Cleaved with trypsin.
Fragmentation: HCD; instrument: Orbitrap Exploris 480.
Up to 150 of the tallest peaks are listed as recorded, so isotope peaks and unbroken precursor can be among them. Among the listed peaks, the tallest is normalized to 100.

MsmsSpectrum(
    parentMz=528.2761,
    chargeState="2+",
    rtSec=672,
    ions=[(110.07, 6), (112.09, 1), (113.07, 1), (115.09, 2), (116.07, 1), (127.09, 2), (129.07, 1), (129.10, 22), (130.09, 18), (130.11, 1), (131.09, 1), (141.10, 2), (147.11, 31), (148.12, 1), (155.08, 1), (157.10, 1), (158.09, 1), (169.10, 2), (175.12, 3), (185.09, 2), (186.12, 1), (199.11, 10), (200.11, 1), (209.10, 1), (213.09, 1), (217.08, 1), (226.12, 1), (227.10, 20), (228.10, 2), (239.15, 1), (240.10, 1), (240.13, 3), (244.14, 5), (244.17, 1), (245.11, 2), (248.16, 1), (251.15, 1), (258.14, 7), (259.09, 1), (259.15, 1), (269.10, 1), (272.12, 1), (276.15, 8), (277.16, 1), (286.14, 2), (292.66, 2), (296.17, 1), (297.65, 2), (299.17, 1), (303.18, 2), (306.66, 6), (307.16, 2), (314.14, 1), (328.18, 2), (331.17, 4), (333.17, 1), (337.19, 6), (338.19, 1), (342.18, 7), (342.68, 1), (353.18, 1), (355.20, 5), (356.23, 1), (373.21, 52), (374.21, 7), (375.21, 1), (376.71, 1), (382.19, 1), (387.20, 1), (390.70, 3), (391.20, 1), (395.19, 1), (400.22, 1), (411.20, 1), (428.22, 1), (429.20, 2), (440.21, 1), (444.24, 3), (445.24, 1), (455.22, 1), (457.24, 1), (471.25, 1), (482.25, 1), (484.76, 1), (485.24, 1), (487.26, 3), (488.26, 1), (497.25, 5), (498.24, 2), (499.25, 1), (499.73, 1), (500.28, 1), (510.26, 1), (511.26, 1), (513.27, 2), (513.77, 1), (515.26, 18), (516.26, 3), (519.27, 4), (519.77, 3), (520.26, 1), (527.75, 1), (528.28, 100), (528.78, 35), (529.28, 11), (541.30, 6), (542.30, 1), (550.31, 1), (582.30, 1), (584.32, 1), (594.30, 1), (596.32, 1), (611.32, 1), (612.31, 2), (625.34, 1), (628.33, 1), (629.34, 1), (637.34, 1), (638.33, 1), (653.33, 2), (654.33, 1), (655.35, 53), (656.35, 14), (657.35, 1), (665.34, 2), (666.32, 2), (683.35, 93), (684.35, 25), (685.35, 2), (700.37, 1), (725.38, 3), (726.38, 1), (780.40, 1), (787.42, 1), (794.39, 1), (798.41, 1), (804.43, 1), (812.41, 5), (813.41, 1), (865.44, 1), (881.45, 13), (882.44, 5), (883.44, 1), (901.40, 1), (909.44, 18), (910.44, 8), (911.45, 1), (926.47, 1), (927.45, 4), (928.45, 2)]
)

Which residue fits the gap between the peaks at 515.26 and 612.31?
The spacing comes out at 97.05. That corresponds to proline (P), residue mass 97.05.

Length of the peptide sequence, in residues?
Residue count: 10.

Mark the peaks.
147.11 y1; 276.15 y2; 373.21 y3; 444.24 y4; 541.30 y5; 628.33 y6; 725.38 y7; 812.41 y8; 484.76 y9++; 244.14 b2; 331.17 b3; 428.22 b4; 515.26 b5; 612.31 b6; 306.66 b6++; 683.35 b7; 342.18 b7++; 780.40 b8; 390.70 b8++; 909.44 b9; 455.22 b9++; 129.10 y1-H2O; 130.09 y1-NH3; 258.14 y2-H2O; 355.20 y3-H2O; 314.14 b3-NH3; 411.20 b4-NH3; 497.25 b5-H2O; 594.30 b6-H2O; 297.65 b6-H2O++; 665.34 b7-H2O; 666.32 b7-NH3; 333.17 b7-H2O++; 303.18 a3; 487.26 a5; 584.32 a6; 655.35 a7; 881.45 a9; 519.27 parent-H2O++; 528.28 parent++; 141.10 PA-CO internal; 157.10 SP-CO internal; 169.10 PA internal; 185.09 SP internal; 199.11 PE-CO internal; 227.10 PE internal; 272.12 SPS internal; 353.18 PSPA internal; 395.19 PAPE internal; 112.09 R-NH3 immonium; 130.11 y1-H2O M+1; 131.09 y1-NH3 M+1; 148.12 y1 M+1; 200.11 PE-CO internal M+1; 228.10 PE internal M+1; 259.15 y2-H2O M+1; 277.16 y2 M+1; 307.16 b6++ M+1; 342.68 b7++ M+1; 374.21 y3 M+1; 391.20 b8++ M+1; 445.24 y4 M+1; 516.26 b5 M+1; 519.77 parent-H2O++ M+1; 528.78 parent++ M+1; 529.28 parent++ M+2; 542.30 y5 M+1; 656.35 a7 M+1; 657.35 a7 M+2; 684.35 b7 M+1; 685.35 b7 M+2; 726.38 y7 M+1; 813.41 y8 M+1; 882.44 a9 M+1; 883.44 a9 M+2; 910.44 b9 M+1; 911.45 b9 M+2

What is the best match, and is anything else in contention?
SRSPSPAPEK
Match confidence: 99%

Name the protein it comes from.
Serine/arginine repetitive matrix protein 1 (SRRM1, Q8IYB3), residues 207 to 216.

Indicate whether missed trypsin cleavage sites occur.
1: after R2.

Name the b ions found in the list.
b2, b3, b4, b5, b6, b7, b8 and b9.

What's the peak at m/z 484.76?
That's y9++ at m/z 484.76, in other words the last 9 residues (RSPSPAPEK), charge 2+.